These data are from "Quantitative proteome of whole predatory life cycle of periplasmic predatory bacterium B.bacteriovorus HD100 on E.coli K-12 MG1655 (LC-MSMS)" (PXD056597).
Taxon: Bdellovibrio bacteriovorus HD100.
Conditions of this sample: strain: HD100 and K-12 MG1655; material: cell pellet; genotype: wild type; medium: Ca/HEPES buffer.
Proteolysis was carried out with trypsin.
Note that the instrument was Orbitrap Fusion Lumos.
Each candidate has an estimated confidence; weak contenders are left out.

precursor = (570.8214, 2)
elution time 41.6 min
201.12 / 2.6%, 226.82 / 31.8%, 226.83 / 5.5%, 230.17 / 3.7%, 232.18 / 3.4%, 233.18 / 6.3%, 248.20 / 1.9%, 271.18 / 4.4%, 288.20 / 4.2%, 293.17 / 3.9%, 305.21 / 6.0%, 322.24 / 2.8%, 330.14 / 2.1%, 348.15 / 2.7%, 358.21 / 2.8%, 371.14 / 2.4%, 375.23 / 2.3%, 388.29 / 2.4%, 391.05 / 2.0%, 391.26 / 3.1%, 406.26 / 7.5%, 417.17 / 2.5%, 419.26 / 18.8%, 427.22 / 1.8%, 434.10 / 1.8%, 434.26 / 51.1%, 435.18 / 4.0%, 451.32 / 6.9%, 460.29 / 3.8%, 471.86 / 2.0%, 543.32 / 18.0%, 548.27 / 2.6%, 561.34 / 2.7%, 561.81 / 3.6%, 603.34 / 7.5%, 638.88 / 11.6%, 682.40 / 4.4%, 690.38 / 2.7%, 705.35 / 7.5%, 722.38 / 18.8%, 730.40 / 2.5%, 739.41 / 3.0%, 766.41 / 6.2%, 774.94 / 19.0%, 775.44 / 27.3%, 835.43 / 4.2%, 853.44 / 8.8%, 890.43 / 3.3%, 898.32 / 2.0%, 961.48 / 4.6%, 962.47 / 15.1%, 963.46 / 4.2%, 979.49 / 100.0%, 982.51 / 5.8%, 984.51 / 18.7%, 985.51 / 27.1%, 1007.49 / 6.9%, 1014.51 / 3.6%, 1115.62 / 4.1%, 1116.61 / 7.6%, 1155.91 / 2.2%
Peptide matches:
1. [+304.2071]-NPSYSLR - high, 90%
Mods: a TMTpro tag on the N-terminus
Monoisotopic mass: 1139.6260 Da
Intensity explained: 18%
Protein match: HTH cro/C1-type domain-containing protein (Bd1885, Q6MLW8)
Organism: Bdellovibrio bacteriovorus
Precursor neutral mass: 1139.628 Da
Matched peaks: y(2)-17 = 271.18, y(2) = 288.20, tag ion = 305.21, y(3)-17 = 358.21, y(3) = 375.23, a(1) = 391.26, b(1) = 419.26, prec-18^2 = 561.81, b(3) = 603.34, y(6)-17 = 705.35, y(6) = 722.38, b(4) = 766.41, b(5)-18 = 835.43, b(5) = 853.44